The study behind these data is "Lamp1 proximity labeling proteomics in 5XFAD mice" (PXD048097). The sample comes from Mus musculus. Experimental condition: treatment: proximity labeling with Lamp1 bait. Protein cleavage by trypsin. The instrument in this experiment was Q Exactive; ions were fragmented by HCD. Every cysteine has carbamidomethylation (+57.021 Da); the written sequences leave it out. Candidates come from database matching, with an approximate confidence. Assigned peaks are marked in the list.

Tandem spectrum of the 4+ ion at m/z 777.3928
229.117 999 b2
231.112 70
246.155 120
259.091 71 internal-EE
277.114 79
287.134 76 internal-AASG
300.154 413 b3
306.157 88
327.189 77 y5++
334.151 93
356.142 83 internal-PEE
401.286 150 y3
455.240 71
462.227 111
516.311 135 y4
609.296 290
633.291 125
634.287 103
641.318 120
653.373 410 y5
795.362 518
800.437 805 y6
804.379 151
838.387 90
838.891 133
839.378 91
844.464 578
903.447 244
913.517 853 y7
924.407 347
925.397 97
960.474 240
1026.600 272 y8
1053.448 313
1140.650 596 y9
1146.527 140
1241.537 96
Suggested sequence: VEAASGFTSEEKDPEEFLNILFHDILR [strong]
PTMs: none
Monoisotopic mass: 3105.5295 Da
Backbone bonds with an ion: 9 of 26
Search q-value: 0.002
Protein match: Ubiquitin carboxyl-terminal hydrolase CYLD (Cyld, Q80TQ2)
Protein positions: 665-691
Species: Mus musculus
Neutral mass: 3105.542 Da
Probably mixed in: AFVHWYVGEGMEEGEFSEAR (3+, m/z 777.35): 246.155 y2, 455.240 b4, 462.227 y4, 609.296 y5, 641.318 b5, 795.362 y7, 804.379 b6, 903.447 b7, 924.407 y8, 960.474 b8, 1053.448 y9, 1146.527 b10